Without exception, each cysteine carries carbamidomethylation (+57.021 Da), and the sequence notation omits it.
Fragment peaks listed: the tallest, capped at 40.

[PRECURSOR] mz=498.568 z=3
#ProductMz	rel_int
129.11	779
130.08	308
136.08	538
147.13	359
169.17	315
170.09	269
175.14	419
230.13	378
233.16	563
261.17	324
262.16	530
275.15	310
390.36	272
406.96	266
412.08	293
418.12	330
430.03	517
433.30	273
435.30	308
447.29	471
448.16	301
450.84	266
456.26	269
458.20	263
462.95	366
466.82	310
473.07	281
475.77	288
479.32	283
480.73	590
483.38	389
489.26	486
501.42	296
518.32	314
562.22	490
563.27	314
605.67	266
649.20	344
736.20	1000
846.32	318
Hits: {"CTETGVNDVQDKK": "99%"}
Matched intensity: 23%; Backbone bonds with an ion: 7 of 12; Order not shown by the fragments: C1-T2, E3-G5, N7-V9
Explained peaks: 129.11 -> y1-H2O; 147.13 -> y1; 262.16 -> b2; 275.15 -> y2; 390.36 -> y3; 473.07 -> y8 2+; 501.42 -> y4-NH3 or y9 2+; 518.32 -> y4; 846.32 -> y7

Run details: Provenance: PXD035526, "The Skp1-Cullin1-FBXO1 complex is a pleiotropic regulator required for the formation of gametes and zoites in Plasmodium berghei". The biological material was derived from Plasmodium berghei anka. The fragment scans are low resolution (about ±0.5 m/z).